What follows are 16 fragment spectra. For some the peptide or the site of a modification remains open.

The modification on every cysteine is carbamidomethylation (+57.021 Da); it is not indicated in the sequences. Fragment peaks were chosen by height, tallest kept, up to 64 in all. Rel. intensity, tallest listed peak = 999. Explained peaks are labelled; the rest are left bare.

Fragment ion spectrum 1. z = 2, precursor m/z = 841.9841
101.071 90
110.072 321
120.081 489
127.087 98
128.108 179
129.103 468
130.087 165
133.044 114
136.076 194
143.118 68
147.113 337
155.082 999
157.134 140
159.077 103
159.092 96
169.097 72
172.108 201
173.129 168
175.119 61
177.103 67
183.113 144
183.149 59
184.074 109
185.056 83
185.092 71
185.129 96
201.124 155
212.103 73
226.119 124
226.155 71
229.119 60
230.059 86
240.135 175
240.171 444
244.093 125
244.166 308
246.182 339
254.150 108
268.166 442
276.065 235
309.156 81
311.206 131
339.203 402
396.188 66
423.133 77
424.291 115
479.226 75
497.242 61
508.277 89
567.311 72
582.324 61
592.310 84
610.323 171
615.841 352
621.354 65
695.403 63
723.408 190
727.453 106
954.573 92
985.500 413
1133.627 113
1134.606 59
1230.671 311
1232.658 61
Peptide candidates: not identified

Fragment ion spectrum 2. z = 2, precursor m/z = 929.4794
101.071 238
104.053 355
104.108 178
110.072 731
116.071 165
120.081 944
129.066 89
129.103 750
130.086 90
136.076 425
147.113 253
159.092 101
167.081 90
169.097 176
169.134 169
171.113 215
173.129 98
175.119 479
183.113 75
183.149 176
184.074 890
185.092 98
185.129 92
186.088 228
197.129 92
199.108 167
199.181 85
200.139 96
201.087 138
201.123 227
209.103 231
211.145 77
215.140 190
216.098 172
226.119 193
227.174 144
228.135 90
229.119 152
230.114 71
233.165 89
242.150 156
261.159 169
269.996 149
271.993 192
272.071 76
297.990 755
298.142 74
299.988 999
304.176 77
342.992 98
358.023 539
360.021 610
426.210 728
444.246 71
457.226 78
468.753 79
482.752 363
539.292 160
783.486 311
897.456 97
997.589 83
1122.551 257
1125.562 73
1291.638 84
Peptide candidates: unidentified

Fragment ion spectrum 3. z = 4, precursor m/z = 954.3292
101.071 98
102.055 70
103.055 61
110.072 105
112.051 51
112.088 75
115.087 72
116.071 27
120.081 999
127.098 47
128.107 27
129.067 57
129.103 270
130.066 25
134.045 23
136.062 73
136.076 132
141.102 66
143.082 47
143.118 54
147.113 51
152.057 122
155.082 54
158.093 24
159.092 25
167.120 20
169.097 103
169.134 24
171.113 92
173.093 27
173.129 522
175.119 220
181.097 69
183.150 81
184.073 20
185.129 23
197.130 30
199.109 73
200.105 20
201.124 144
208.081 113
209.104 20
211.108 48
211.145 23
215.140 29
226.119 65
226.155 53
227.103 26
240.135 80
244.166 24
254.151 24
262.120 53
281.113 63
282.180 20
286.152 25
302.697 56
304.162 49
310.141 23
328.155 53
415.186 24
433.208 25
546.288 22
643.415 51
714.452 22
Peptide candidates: no peptide assigned

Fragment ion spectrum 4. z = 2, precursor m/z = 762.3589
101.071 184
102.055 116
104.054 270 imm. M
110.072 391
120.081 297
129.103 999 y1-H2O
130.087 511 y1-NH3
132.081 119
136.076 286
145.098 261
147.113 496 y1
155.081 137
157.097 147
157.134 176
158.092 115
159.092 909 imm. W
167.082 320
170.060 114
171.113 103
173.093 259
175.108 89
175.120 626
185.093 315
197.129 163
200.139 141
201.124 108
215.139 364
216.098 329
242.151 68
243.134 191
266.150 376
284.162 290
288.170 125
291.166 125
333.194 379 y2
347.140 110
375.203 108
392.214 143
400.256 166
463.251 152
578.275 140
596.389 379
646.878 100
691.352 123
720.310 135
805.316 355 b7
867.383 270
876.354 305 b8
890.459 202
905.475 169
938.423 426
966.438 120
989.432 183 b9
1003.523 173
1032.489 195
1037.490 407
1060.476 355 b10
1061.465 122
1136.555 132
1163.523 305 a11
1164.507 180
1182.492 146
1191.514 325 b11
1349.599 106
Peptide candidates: {"MTDRDADALAMWK": "likely"}

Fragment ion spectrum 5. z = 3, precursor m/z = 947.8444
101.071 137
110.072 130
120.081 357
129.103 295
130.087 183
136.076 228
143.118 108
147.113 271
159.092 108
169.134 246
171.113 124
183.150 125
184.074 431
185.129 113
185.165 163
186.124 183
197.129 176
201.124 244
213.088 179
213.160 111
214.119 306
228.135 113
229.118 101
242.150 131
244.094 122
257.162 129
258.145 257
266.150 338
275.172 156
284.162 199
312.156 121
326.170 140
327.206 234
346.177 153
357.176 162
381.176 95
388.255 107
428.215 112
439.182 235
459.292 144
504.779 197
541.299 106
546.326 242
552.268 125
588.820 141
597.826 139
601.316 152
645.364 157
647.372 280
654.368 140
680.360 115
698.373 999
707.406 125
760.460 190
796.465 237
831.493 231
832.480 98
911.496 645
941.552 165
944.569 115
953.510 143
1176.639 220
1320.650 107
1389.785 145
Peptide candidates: unknown

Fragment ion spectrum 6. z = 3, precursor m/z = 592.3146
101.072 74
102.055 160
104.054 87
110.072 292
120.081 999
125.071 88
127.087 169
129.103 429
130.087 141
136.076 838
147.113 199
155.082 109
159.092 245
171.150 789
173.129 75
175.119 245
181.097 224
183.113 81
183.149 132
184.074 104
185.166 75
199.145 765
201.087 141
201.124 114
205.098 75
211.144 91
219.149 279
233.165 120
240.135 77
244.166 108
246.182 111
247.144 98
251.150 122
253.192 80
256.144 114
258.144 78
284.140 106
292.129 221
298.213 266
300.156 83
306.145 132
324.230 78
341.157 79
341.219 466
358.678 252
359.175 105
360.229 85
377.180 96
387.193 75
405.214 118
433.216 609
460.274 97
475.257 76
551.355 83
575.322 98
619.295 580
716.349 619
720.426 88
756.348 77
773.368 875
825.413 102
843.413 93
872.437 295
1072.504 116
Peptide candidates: no reliable match

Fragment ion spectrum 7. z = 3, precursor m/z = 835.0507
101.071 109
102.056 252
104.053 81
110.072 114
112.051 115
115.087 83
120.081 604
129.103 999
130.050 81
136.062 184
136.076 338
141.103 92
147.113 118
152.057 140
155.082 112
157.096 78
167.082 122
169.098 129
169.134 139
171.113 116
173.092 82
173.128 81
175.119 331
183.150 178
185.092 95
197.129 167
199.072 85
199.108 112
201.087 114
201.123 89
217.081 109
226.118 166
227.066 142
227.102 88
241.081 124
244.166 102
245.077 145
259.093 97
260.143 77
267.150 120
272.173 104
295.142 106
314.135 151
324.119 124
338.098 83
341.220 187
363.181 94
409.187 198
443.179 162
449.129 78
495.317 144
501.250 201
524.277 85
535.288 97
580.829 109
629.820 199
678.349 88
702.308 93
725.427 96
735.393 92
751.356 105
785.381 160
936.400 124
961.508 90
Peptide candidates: not identified

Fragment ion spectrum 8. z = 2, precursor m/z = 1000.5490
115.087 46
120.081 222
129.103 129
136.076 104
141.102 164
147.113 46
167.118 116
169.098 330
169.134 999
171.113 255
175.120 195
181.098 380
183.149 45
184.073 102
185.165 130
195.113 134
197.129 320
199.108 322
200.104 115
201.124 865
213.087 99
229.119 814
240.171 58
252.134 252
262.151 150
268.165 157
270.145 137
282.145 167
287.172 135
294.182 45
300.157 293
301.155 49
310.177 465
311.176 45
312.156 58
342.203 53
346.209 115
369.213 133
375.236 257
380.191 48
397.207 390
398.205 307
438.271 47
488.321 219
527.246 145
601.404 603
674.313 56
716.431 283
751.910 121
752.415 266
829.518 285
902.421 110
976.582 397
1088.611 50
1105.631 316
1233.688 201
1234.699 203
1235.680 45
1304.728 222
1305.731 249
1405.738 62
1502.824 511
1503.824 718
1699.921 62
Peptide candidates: no peptide assigned

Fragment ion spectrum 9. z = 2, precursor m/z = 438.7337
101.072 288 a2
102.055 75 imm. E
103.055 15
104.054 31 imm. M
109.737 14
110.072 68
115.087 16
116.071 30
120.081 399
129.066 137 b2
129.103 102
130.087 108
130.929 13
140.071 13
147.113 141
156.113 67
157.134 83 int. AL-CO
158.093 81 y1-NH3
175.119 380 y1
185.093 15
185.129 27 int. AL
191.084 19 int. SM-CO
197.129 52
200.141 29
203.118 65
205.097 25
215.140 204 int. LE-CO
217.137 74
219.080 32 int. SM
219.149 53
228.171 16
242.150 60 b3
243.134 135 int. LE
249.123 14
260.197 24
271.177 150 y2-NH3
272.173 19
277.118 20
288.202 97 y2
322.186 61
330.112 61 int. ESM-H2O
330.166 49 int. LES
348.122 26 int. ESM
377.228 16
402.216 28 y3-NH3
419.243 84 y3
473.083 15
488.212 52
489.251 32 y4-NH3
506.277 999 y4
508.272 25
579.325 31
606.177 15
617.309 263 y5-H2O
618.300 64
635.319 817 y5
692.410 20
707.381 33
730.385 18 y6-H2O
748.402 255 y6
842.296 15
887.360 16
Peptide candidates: {"GALESMLR": "likely", "QLESMIR": "unlikely"}

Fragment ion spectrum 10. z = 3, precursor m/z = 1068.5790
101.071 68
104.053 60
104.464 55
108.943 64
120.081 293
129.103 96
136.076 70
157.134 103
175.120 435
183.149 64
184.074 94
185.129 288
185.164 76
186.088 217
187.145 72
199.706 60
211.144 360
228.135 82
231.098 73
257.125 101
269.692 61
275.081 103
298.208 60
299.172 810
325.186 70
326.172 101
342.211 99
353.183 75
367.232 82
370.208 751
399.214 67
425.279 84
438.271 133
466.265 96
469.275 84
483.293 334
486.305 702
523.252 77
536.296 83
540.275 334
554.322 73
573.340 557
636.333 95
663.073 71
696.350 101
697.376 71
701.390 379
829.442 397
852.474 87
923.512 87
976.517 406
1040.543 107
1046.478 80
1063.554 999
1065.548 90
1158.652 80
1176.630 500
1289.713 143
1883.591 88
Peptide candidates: unidentified

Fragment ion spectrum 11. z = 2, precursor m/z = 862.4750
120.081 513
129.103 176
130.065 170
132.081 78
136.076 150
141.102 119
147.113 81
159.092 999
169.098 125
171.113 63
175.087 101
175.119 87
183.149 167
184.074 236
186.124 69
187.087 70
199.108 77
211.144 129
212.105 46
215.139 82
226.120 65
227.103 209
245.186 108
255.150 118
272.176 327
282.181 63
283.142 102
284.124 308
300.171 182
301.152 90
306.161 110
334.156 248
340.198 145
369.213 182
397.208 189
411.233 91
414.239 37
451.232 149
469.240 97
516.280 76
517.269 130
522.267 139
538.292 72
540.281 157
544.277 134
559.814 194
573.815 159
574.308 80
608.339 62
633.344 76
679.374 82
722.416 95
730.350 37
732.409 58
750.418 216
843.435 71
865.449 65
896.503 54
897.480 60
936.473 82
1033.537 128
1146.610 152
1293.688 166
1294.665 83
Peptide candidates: not identified

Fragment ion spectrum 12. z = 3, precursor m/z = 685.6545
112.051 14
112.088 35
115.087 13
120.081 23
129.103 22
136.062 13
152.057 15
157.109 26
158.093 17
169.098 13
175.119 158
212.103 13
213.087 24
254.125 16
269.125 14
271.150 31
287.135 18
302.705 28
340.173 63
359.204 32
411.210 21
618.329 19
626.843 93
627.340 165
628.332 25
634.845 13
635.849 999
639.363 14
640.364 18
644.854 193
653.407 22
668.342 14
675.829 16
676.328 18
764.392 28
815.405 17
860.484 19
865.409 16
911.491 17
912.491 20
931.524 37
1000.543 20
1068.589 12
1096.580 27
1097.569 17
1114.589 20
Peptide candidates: none found

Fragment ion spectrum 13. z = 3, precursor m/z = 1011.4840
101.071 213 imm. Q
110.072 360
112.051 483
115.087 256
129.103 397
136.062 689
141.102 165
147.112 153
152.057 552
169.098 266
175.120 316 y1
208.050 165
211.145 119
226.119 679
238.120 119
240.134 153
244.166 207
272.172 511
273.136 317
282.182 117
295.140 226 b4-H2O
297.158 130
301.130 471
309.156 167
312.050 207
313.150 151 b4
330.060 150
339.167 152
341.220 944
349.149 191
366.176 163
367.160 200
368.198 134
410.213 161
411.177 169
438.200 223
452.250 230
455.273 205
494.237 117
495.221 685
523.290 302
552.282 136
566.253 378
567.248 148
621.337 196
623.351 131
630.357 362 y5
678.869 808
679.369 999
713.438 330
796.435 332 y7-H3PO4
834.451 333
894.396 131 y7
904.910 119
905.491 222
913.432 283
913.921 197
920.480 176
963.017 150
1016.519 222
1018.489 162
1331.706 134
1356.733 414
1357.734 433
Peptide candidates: {"TGGPQTTSPAAQSTASASPQIQAPS[Phospho]PETKR": "possible"}

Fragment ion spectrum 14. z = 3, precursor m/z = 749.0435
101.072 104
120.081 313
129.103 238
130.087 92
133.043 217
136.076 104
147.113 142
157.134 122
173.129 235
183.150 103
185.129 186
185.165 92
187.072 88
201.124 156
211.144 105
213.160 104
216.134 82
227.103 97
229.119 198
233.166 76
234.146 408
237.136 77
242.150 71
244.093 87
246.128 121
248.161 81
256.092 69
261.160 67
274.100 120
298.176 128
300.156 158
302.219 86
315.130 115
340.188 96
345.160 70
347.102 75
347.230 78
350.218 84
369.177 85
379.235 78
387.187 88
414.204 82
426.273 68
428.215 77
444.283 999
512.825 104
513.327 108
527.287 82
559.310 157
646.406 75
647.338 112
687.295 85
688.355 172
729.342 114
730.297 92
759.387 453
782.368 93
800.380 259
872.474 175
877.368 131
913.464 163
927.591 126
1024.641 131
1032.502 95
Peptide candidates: none found

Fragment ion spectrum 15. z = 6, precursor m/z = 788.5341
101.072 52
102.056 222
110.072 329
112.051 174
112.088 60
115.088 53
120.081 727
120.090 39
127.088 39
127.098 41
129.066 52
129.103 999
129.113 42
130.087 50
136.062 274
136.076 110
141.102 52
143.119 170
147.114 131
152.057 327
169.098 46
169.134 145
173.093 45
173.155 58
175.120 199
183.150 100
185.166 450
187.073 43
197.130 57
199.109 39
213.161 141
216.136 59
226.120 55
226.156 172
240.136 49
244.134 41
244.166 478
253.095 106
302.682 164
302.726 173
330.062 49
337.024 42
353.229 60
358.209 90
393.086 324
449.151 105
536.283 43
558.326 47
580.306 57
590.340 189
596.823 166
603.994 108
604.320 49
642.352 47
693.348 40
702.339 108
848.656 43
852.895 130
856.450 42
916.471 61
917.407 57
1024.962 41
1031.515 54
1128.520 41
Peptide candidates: not identified

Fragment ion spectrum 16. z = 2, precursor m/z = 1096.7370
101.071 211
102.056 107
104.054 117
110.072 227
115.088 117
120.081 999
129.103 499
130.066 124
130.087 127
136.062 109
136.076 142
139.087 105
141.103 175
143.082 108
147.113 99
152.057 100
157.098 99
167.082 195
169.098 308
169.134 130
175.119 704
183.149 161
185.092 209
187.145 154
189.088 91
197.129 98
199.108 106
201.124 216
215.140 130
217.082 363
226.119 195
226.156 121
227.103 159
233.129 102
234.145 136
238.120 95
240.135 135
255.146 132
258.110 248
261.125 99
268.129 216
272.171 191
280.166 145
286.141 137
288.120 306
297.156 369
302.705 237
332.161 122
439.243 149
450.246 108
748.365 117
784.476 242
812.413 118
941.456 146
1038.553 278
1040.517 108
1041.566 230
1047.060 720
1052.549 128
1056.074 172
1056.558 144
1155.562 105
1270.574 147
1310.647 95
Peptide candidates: unidentified

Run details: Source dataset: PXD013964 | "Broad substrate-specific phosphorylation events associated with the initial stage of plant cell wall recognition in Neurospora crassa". Organism(s): Neurospora crassa. Protease for the digest: trypsin. The experiment used Q Exactive as its mass spectrometer.